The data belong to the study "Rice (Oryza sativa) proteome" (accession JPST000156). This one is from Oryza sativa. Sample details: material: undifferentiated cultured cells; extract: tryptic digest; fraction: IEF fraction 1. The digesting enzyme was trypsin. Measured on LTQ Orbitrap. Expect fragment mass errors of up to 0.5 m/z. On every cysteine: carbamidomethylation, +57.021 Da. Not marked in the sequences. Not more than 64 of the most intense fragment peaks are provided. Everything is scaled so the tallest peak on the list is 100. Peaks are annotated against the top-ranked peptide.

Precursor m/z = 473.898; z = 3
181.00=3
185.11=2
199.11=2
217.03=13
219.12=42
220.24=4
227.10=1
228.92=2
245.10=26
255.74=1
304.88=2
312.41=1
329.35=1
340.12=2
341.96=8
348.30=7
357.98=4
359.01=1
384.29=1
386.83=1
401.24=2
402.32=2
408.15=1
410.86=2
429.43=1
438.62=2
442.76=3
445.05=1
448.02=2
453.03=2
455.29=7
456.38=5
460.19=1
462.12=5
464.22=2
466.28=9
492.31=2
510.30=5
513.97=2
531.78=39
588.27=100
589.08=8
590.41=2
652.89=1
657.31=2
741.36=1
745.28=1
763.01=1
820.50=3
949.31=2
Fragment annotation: 510.30: y4, 820.50: y6, 949.31: y7, 531.78: y8++, 588.27: y9++, 245.10: b2, 466.28: y7-H2O++, 340.12: b3-H2O, 217.03: a2
Putative peptide: DELLEYFPEHK [99%]
Mods: none; Chemical formula: C66H94N14O21; Calculated mass: 1418.6718 Da; Bond coverage: 5 of 10; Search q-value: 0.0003